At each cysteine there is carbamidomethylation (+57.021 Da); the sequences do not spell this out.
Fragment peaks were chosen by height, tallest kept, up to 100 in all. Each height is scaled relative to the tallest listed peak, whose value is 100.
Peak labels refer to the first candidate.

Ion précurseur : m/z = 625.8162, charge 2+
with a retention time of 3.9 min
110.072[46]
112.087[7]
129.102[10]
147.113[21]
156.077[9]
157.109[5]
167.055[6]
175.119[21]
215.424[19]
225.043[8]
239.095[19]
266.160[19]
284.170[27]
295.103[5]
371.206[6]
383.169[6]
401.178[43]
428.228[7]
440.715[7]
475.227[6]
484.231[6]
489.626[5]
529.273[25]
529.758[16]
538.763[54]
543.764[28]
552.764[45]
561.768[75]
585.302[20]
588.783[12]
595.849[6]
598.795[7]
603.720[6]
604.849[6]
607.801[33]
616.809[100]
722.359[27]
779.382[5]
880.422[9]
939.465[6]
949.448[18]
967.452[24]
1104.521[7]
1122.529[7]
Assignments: 147.113: y1 +K | 284.170: y2 +H | 371.206: y3 +S | 428.228: y4 +G | 529.273: y5 +T | 401.178: b3 +RED | 585.302: b5 +LA | 722.359: b6 +H | 880.422: b8 +TG | 440.715: b8^2 | 967.452: b9 +S | 484.231: b9^2 | 1104.521: b10 +H | 552.764: b10^2 | 129.102: y1-18 | 266.160: y2-18 | 538.763: y10-18^2 | 383.169: b3-18 | 949.448: b9-18 | 475.227: b9-18^2 | 543.764: b10-18^2 | 939.465: a9 | 616.809: precursor-18^2 | 110.072: imm. H | 112.087: imm. R-17
Peptide call: REDLAHTGSHK (confident)
PTMs: none
Elemental formula: C51H83N19O18
Error: +1.2 ppm
Matched intensity: 68%
Species: Frankia alni
Stretches of unproven order: R1-D3, L4-A5

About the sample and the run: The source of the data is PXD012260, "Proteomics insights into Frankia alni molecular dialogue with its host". Organism: Frankia alni ACN14a. Experimental condition: strain: ACN14a. The digestion used trypsin. Mass spectrometer used: Q Exactive.